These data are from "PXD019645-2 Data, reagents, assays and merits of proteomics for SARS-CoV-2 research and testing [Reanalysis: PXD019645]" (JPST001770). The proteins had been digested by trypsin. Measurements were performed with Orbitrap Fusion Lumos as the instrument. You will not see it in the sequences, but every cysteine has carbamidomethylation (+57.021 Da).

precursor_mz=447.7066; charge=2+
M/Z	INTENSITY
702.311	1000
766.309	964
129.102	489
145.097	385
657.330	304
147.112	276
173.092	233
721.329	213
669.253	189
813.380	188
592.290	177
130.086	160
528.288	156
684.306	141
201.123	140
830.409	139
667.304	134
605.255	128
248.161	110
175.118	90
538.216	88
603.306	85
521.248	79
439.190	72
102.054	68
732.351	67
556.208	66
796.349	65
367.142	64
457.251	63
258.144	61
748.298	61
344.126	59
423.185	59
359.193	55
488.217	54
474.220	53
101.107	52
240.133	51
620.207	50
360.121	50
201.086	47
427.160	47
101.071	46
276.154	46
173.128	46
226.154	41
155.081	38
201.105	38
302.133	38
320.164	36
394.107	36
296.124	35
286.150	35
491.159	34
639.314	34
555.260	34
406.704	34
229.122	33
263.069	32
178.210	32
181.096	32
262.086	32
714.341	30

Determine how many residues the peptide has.
Residues: 7.

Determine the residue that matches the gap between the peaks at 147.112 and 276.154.
The difference is 129.042, which corresponds to glutamate (E), residue mass 129.043.

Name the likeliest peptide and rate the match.
KPMDM[Oxidation]EK (secure)

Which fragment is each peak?
y6-CH4SO (702.311), y6 (766.309), y1-H2O (129.102), y1 (147.112), y5 (669.253), y1-NH3 (130.086), y5-CH4SO (605.255), y4 (538.216), p-NH3²⁺ (439.190), Imm-E (102.054), y2-H2O (258.144), b6 (748.298), PMD internal (344.126), y3 (423.185), y3-CH4SO (359.193), y4-CH4SO (474.220), a1 (101.107), PMDM[Oxidation]E internal (620.207), y2 (276.154), b2 (226.154), MDM[Oxidation] internal (394.107), PMDM[Oxidation] internal (491.159), b5-CH4SO (555.260)

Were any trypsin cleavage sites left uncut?
No missed cleavages.

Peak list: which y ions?
y1, y2, y3, y4, y5 and y6.